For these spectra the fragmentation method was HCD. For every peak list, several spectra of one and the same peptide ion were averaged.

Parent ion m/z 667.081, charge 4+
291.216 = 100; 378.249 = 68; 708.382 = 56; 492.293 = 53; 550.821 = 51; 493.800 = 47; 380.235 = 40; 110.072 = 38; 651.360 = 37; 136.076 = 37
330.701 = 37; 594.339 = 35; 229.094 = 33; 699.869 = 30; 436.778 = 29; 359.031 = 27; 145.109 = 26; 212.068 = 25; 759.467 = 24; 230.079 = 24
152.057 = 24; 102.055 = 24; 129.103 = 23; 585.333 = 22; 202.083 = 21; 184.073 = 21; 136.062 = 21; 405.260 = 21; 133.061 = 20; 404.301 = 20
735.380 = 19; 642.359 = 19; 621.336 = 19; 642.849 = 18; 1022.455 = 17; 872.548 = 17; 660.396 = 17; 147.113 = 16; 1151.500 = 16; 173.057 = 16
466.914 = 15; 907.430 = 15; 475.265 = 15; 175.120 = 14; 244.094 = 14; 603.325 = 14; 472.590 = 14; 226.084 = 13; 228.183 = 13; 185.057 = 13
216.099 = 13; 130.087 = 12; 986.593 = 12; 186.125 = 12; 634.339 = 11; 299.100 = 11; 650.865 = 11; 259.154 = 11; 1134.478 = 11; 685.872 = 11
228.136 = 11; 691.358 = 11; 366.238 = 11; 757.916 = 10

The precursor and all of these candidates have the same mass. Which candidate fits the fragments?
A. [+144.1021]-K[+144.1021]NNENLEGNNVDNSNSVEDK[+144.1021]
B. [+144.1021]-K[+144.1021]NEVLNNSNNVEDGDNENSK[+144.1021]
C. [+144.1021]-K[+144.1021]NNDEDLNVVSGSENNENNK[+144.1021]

Option: B; peptide: [+144.1021]-K[+144.1021]NEVLNNSNNVEDGDNENSK[+144.1021]. Totals of matched b and y ions: 7 for A, 21 for B and 2 for C.

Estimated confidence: secure
Marked peaks: 102.055 = imm. E | 145.109 = intact tag | 173.057 = internal DG | 184.073 = internal NS-H2O | 202.083 = internal NS | 216.099 = internal NE-CO | 226.084 = internal NE-H2O | 228.136 = internal LN | 229.094 = internal NN | 230.079 = internal DN | 244.094 = internal NE | 291.216 = y1 | 330.701 = b3++ | 378.249 = y2 | 380.235 = b4++ | 436.778 = b5++ | 475.265 = y3-NH3 | 492.293 = y3 | 493.800 = b6++ | 550.821 = b7++ | 585.333 = b8-H2O++ | 594.339 = b8++ | 603.325 = y4-H2O | 621.336 = y4 | 642.359 = b9-H2O++ | 642.849 = b9-NH3++ | 651.360 = b9++ | 660.396 = b3 | 699.869 = b10-NH3++ | 708.382 = b10++ | 735.380 = y5 | 757.916 = b11++ | 759.467 = b4 | 872.548 = b5 | 907.430 = y7 | 986.593 = b6 | 1022.455 = y8 | 1134.478 = y9-NH3 | 1151.500 = y9